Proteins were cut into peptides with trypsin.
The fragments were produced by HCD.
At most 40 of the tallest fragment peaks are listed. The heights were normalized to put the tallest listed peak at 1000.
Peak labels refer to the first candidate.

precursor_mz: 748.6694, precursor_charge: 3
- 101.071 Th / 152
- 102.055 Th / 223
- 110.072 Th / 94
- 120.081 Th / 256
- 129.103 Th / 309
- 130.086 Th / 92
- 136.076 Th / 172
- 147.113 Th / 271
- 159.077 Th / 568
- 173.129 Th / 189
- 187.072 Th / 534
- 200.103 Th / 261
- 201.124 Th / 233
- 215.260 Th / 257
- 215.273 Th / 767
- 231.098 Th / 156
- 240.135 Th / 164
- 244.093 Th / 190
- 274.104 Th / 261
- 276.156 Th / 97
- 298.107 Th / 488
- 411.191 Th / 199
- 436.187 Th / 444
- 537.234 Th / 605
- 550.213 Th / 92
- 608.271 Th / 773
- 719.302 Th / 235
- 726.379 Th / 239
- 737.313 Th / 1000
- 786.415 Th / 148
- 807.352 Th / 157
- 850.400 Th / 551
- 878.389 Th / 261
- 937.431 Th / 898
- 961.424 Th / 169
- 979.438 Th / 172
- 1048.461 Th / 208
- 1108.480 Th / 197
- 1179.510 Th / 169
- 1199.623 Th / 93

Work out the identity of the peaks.
Imm-Q = 101.071 | Imm-E = 102.055 | Imm-F = 120.081 | y1-H2O = 129.103 | y1-NH3 = 130.086 | y1 = 147.113 | a2 = 159.077 | int(SL-CO) = 173.129 | b2 = 187.072 | int(AQ) = 200.103 | int(SL) = 201.124 | int(TE) = 231.098 | b3 = 274.104 | y2 = 276.156 | y3 = 436.187 | y4 = 537.234 | b5 = 550.213 | y5 = 608.271 | y6-H2O = 719.302 | y6 = 737.313 | b7 = 807.352 | y7 = 850.400 | b8 = 878.389 | y8 = 937.431 | b9-H2O = 961.424 | b9 = 979.438 | y9-NH3 = 1048.461 | b10 = 1108.480 | b11 = 1179.510

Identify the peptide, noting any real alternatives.
DASFEKEATEAQSLEATC[Carbamidomethyl]EK
Estimated confidence: 99%

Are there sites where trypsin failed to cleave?
missed=1; after K6.

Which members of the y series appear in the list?
y1, y2, y3, y4, y5, y6, y7 and y8.

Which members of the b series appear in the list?
b2, b3, b5, b7, b8, b9, b10 and b11.

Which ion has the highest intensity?
m/z 737.313 corresponds to y6, i.e. the last 6 residues (EATCEK), charge 1+.